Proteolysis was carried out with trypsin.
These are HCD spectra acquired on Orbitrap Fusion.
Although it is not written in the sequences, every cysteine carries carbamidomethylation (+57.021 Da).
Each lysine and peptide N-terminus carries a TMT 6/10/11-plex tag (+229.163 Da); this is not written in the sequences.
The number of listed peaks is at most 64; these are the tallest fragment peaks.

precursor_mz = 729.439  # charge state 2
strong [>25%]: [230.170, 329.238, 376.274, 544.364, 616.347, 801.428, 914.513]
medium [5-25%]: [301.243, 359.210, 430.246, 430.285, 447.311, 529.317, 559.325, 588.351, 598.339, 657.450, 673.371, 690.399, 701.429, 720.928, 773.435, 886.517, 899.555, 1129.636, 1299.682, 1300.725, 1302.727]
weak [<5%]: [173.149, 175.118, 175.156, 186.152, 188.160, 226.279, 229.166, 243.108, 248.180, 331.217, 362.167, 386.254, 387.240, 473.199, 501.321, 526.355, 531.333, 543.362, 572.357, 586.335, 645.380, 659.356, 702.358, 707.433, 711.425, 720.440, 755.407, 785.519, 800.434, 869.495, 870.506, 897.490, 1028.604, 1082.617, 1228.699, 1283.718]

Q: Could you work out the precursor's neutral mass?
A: The value is 1456.863 Da, the product of (m/z − 1.00728) and 2.

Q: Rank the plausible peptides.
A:
1) VTENQIPAK (very strong, 99%)

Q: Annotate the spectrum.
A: 230.170 -> intact tag; 243.108 -> NQ internal; 301.243 -> a1; 329.238 -> b1; 376.274 -> y1; 430.285 -> b2; 447.311 -> y2; 473.199 -> TENQ internal; 526.355 -> y3-H2O; 531.333 -> a3; 544.364 -> y3; 559.325 -> b3; 645.380 -> a4; 657.450 -> y4; 673.371 -> b4; 720.440 -> precursor-H2O(2+); 720.928 -> precursor-NH3(2+); 773.435 -> a5; 801.428 -> b5; 886.517 -> a6; 897.490 -> b6-NH3; 899.555 -> y6; 914.513 -> b6; 1129.636 -> y8